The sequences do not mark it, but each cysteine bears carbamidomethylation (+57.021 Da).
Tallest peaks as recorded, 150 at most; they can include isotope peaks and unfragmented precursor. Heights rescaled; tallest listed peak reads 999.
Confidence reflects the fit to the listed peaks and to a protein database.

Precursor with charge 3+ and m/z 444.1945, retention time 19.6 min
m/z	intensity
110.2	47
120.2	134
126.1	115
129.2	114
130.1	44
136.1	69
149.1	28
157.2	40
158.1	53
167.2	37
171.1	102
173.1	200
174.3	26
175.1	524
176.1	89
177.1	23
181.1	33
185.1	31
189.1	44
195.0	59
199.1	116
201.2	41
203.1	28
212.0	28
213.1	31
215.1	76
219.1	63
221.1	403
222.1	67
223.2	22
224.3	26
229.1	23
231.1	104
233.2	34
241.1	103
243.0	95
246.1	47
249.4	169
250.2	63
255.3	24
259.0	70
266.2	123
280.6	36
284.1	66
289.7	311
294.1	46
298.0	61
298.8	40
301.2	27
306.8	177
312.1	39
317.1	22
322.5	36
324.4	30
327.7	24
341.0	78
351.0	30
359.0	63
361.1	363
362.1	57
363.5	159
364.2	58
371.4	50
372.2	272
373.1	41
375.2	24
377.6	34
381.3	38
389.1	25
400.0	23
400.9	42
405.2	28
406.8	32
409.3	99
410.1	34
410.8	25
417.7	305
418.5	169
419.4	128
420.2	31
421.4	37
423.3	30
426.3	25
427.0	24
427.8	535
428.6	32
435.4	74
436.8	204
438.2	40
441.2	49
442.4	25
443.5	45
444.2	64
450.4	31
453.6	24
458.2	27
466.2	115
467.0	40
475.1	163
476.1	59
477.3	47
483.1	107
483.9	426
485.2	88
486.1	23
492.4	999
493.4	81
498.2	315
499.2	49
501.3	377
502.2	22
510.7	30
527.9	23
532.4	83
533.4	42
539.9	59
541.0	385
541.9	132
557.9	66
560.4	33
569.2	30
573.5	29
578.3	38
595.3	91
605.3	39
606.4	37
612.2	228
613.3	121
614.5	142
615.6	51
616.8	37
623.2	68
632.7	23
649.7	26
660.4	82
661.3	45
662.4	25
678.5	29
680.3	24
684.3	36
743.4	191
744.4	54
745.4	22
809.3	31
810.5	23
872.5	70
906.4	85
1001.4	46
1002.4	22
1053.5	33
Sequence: ESIEEMNHADR (0.99)
Mods: none
Molecular formula: C52H83N17O22S
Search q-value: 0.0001
Protein: Bacterioferritin (bfr, A0A1S1P7U4)
Location: 47-57
Neutral mass: 1329.562 Da
Order not fixed by the main ion series: E1-I3, A9-D10
Matched peaks: {"492.4": "y8-H2O++", "427.8": "y7-H2O++", "175.1": "y1", "501.3": "y8++", "361.1": "y3", "498.2": "y4", "372.2": "y6++ or y9+++", "612.2": "y5", "436.8": "y7++", "743.4": "y6", "306.8": "y5++", "613.3": "y5 13C", "199.1": "b2-H2O or y5-H2O+++", "362.1": "y3 13C", "744.4": "y6 13C", "499.2": "y4 13C", "1001.4": "y8", "1002.4": "y8 13C"}

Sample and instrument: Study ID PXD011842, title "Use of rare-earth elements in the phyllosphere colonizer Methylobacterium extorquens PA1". Source species: Methylorubrum extorquens PA1. The proteins underwent trypsin digestion. These are HCD spectra acquired on Orbitrap Fusion. Fragment tolerance: 0.5 m/z.